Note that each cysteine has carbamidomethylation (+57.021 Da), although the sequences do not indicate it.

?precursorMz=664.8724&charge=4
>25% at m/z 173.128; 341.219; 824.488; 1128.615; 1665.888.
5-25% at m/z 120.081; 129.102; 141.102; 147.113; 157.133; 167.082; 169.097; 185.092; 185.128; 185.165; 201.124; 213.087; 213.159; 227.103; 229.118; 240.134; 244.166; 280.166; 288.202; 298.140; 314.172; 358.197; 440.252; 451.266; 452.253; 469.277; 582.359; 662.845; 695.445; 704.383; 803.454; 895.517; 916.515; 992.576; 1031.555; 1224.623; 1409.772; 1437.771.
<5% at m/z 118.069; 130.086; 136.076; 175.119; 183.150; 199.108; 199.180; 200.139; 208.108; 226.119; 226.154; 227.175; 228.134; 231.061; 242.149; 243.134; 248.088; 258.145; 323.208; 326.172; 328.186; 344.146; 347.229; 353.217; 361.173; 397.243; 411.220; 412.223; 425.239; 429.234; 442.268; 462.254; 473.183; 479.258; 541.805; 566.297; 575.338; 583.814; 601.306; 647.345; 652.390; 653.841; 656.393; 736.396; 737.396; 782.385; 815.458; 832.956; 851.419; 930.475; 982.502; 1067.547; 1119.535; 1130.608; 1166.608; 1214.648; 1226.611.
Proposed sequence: AIEKPIYNHVTGLLDPAELIQPPK, near certain, 99%
PTMs: none
Backbone bonds with an ion: 13 of 23
Protein's organism: Brachypodium distachyon
Neutral mass: 2655.460 Da
Stretches of unproven order: A1-I2, P5-Y7, N8-D15
Ion assignments: 129.102: y1-H2O; 130.086: y1-NH3; 136.076: Imm-Y; 147.113: y1; 157.133: a2; 185.128: b2; 226.154: y2-H2O; 240.134: internal-VTG-H2O; 244.166: y2; 258.145: internal-VTG; 298.140: internal-PAE; 314.172: b3; 323.208: y3-H2O; 326.172: internal-LDP; 341.219: y3; 425.239: b4-NH3; 442.268: b4; 451.266: y4-H2O; 452.253: y4-NH3; 469.277: y4; 582.359: y5; 653.841: b12-NH3^2; 695.445: y6; 815.458: b7; 824.488: y7; 832.956: b15^2; 895.517: y8; 992.576: y9

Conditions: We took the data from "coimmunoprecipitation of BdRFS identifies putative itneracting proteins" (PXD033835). Species sampled: Brachypodium distachyon. Recorded for this sample: material: leaf; health: healthy; extract: co-immunoprecipitation eluate, in-gel trypsin digest. The proteins had been digested by trypsin. Data were collected on Q Exactive HF. These are deconvoluted peaks, so an ion of higher charge, the precursor included, can appear at its 1+ m/z.